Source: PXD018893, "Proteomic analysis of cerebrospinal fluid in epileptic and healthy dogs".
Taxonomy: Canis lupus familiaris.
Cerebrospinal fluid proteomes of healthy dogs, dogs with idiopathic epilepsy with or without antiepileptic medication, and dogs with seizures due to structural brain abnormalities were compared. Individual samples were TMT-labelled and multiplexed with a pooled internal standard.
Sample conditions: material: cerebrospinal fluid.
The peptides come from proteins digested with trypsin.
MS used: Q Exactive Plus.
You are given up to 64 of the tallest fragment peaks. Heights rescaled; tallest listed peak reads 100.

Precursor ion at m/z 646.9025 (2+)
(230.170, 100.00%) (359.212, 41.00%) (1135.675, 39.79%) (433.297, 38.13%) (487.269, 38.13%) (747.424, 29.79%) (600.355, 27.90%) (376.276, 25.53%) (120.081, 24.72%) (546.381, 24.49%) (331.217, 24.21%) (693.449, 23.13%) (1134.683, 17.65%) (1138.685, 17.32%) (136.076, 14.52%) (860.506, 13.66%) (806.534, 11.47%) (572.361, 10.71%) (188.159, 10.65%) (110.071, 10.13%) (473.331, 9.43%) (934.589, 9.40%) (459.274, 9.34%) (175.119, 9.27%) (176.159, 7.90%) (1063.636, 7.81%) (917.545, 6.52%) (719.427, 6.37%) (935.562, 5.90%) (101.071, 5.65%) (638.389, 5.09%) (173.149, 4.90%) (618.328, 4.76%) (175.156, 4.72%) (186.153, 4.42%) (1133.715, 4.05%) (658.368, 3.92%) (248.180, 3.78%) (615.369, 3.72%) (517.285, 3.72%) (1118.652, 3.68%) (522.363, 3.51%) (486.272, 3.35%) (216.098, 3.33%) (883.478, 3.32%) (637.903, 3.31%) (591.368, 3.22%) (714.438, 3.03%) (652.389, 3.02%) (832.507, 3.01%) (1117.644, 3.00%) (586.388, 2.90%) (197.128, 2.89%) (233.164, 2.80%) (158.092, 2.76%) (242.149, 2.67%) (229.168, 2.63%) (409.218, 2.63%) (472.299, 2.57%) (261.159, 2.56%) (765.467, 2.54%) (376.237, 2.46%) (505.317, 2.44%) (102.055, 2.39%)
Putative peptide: [TMT6plex]-EQLFLGK[TMT6plex]
P(correct): 99%
Alternative assignments: none
Mods: a TMT 6/10/11-plex tag on the N-terminus and a TMT 6/10/11-plex tag on K7
Cleavages seen: 6 of 6
Termini: one end was not made by the enzyme
Residues whose order the peaks leave open: none
Explained peaks: imm. Q (101.071) | imm. E (102.055) | imm. F (120.081) | tag ion (230.170) | LF-CO internal (233.164) | QL internal (242.149) | LF internal (261.159) | a1 (331.217) | b1 (359.212) | y1 (376.276) | y2 (433.297) | a2 (459.274) | b2 (487.269) | y3 (546.381) | a3 (572.361) | b3 (600.355) | prec-H2O(2+) (637.903) | prec-NH3(2+) (638.389) | y4 (693.449) | a4 (719.427) | b4 (747.424) | y5 (806.534) | a5 (832.507) | b5 (860.506) | y6 (934.589)